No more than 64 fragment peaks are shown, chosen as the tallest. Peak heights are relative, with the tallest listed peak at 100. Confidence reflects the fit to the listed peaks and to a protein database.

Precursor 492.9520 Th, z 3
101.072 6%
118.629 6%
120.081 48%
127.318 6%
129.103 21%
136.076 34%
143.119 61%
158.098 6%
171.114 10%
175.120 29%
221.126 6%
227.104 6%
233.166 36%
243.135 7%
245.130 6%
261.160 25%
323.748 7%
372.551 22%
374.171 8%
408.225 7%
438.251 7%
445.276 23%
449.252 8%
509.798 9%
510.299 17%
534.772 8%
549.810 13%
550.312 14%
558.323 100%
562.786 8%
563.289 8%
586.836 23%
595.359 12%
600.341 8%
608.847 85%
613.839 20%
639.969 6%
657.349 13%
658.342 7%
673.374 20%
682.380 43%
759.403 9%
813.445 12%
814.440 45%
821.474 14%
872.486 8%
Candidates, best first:
* IFTPEFLQGLRR (99%)
PTMs: none
Theoretical neutral mass: 1475.8249 Da
Error: +6.3 ppm
Intensity explained: 63%
Bonds covered: 6 of 11
Protein match: Major facilitator superfamily transporter (DEACI_0284, A0A8S0W1P3)
Position in protein: 225-236
Observed mass: 1475.834 Da
Residues whose order the peaks leave open: F6-R11
Peak labels:
Imm-Q 101.072
Imm-F 120.081
internal-GL-CO 143.119
internal-GL 171.114
y1 175.120
internal-PE 227.104
a2 233.166
b2 261.160
y9 3+ 372.551
internal-PEF 374.171
y7 2+ 445.276
y8 2+ 509.798
y9-NH3 2+ 549.810
y9-NH3 2+ iso1 550.312
y9 2+ 558.323
y10-NH3 2+ 600.341
y10 2+ 608.847
y11-H2O 2+ 673.374
y11 2+ 682.380

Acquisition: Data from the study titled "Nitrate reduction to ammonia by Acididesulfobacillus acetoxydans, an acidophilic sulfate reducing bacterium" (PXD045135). The sample was sourced from Acididesulfobacillus acetoxydans. Conditions of this sample: strain: DSM 29876; material: cells; medium: anoxic basal medium with glycerol and yeast extract; time: mid-exponential phase; treatment: nitrate as electron acceptor (20 mM nitrate). Proteolytic enzyme: trypsin. Instrument = Orbitrap Exploris 480; fragmentation = HCD.